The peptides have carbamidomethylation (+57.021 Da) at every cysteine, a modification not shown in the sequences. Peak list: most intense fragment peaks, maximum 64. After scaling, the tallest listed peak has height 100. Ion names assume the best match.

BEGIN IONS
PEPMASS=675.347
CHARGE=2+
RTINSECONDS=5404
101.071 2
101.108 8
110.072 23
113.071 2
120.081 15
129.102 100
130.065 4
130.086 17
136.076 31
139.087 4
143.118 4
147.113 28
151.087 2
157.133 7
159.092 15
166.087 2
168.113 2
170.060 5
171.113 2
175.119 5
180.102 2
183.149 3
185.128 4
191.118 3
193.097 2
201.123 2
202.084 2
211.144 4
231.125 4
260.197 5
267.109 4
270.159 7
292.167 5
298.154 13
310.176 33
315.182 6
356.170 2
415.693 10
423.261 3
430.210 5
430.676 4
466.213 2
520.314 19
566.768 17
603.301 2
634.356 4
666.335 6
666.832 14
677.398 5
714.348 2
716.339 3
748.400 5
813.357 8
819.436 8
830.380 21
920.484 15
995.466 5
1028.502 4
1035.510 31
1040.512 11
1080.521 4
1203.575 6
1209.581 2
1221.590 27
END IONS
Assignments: y1 = 147.113, y2 = 310.176, y3 = 423.261, y4 = 520.314, y5 = 634.356, y6 = 748.400, y7 = 819.436, y8 = 920.484, y9 = 1035.510, y10 = 1221.590, b2 = 315.182, b3 = 430.210, b6 = 716.339, b7 = 830.380, b7²⁺ = 415.693, b9 = 1040.512, b10 = 1203.575, y1-H2O = 129.102, y1-NH3 = 130.086, y2-H2O = 292.167, b2-NH3 = 298.154, b7-NH3 = 813.357, a1 = 101.108, prec-H2O²⁺ = 666.335, prec-NH3²⁺ = 666.832, internal PL-CO = 183.149, internal PL = 211.144, imm Y = 136.076, imm W = 159.092
First choice: KWDTANNPLYK, secure
Modified residues: none | Chemical formula: C62H92N16O18 | Calculated monoisotopic mass: 1348.6776 Da | Share of listed intensity explained: 74% | Bond coverage: 10 of 10 | Order taken from the database: none

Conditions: This sample is of Homo sapiens origin. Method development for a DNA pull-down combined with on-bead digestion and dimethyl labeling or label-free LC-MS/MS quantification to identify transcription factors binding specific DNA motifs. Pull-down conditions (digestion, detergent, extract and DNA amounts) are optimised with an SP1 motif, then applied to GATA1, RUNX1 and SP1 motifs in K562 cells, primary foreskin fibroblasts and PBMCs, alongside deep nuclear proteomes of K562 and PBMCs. Sample conditions: material: peripheral blood mononuclear cell nuclear extract; treatment: none (nuclear proteome); extract: nuclear extract, FASP digest; method: label-free, SAX fractionation; fraction: SAX pH 8. Tandem mass spectra were obtained by HCD.